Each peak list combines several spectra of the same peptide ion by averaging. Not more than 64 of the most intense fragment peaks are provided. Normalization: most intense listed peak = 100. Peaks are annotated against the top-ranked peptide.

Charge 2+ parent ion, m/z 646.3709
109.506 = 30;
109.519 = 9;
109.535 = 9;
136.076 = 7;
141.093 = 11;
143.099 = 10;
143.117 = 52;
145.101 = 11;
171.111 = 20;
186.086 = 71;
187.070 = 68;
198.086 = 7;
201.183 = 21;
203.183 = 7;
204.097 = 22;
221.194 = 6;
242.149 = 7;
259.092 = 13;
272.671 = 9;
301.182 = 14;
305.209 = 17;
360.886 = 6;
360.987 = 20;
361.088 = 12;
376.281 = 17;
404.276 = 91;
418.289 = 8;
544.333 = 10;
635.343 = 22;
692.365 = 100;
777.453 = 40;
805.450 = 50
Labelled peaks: {"GI-28 internal": 143.117, "GI internal": 171.111, "y2-18": 186.086, "y2-17": 187.070, "y2": 204.097, "LQ internal": 242.149, "tag ion": 305.209, "a1": 376.281, "b1": 404.276, "b3": 635.343, "b4": 692.365, "a5": 777.453, "b5": 805.450}
Call: (+304.21)-VAC(+57.02)GIIGLQG
Probability correct: 99%
Matched intensity: 72% | Backbone bonds with an ion: 5 of 9

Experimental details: Sample origin: Arabidopsis thaliana. Note that fragmentation was by HCD.